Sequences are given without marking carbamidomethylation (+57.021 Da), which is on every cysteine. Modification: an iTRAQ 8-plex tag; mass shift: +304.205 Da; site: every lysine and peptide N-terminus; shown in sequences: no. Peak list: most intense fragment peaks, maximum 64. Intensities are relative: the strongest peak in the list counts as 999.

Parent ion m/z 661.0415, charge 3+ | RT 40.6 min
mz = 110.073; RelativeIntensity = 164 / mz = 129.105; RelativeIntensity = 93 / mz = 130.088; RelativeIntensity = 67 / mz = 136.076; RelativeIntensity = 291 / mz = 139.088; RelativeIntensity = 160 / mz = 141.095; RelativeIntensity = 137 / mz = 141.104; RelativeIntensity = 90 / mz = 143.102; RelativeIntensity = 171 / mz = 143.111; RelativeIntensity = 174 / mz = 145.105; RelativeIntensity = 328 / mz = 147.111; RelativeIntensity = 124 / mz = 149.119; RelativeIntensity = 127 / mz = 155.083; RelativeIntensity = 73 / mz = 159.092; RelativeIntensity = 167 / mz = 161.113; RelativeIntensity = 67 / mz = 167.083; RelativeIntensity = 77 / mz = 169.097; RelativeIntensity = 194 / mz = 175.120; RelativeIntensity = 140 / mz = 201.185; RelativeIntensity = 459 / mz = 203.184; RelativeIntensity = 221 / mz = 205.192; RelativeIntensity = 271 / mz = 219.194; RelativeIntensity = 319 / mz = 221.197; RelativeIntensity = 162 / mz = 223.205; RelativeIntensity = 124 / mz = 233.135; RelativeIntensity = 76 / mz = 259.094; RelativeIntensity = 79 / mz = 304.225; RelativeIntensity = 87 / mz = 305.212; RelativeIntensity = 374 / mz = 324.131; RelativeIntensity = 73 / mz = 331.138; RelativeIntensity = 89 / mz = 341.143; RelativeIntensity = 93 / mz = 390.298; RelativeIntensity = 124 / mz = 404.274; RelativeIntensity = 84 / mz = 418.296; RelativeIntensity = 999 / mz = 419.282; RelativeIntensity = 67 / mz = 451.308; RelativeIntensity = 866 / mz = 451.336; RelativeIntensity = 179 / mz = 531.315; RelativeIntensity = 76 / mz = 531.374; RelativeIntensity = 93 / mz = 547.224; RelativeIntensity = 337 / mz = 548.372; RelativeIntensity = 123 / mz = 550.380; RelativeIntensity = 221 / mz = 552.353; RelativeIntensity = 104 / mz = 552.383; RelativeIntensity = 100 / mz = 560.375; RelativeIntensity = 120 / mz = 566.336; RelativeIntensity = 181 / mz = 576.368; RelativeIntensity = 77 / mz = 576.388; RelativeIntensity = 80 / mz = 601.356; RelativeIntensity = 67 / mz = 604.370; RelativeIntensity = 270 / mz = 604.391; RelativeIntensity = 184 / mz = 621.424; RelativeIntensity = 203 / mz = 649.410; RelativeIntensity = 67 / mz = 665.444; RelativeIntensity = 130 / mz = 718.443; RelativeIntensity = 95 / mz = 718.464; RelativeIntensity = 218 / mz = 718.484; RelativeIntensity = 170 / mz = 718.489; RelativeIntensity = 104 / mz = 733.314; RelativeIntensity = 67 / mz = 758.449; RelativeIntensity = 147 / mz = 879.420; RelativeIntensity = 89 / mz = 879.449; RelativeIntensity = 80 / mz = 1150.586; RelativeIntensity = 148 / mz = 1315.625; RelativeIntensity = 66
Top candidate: IWPGYNDLPAVK
Probability correct: 90%
Mods: only the fixed ones | Precursor error: -13.5 ppm | Matched intensity: 31% | Backbone bonds with an ion: 7 of 11 | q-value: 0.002 | From protein: Protein kinase domain-containing protein (CDK11, A0ABI8ADP5) | Measured neutral mass: 1980.103 Da | Residues the ladder does not order: P3-G4, Y5-D7, V11-K12
Matched peaks: 136.076 is imm. Y | 159.092 is imm. W | 305.212 is intact tag | 390.298 is a(1) | 418.296 is b(1) | 550.380 is y(2) | 576.388 is a(2) | 604.370 is b(2) | 604.391 is y(3)-NH3 | 621.424 is y(3) | 718.484 is y(4) | 758.449 is b(4) | 1150.586 is b(7)

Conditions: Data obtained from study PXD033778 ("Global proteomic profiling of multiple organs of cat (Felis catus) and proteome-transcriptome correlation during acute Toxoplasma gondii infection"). The specimen is from Felis catus. Experimental condition: time: 7 days post-infection. Protein digestion was performed with trypsin. Mass spectrometer used: TripleTOF 5600.